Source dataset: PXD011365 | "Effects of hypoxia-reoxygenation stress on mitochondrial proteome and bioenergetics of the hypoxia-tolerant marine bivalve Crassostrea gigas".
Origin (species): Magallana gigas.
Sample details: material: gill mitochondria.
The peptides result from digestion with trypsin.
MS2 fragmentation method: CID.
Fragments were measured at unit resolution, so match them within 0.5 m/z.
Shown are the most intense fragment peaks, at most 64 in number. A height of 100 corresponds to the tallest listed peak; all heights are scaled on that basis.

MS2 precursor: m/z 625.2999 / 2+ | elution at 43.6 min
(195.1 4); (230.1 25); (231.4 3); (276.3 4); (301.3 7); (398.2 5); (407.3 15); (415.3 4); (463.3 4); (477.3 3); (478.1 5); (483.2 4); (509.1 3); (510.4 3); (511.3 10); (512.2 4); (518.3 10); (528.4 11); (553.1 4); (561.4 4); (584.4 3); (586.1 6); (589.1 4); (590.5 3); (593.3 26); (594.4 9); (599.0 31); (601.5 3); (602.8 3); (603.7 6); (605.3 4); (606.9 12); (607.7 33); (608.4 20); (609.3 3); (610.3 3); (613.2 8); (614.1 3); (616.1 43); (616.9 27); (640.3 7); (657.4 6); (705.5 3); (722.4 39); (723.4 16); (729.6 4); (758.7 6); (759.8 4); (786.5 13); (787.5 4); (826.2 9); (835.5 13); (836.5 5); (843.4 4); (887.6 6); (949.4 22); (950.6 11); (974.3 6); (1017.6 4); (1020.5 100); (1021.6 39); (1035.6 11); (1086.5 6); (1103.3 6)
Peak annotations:
- 276.3: y2 +EK
- 407.3: y3 +M
- 593.3: y4 +W
- 722.4: y5 +E
- 835.5: y6 +I
- 949.4: y7 +N
- 1020.5: y8 +A
- 230.1: b2 +TQ
- 301.3: b3 +A
- 415.3: b4 +N
- 528.4: b5 +I
- 657.4: b6 +E
- 843.4: b7 +W
- 398.2: b4-NH3
- 510.4: b5-H2O
- 640.3: b6-NH3
- 826.2: b7-NH3
- 1086.5: b9-NH3
- 616.1: parent-H2O++
- 594.4: y4 13C
- 723.4: y5 13C
- 836.5: y6 13C
- 950.6: y7 13C
- 1021.6: y8 13C
Possible identities:
  TQANIEWMEK - 0.99
Calculated monoisotopic mass: 1248.5809 Da
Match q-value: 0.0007
Precursor neutral mass: 1248.585 Da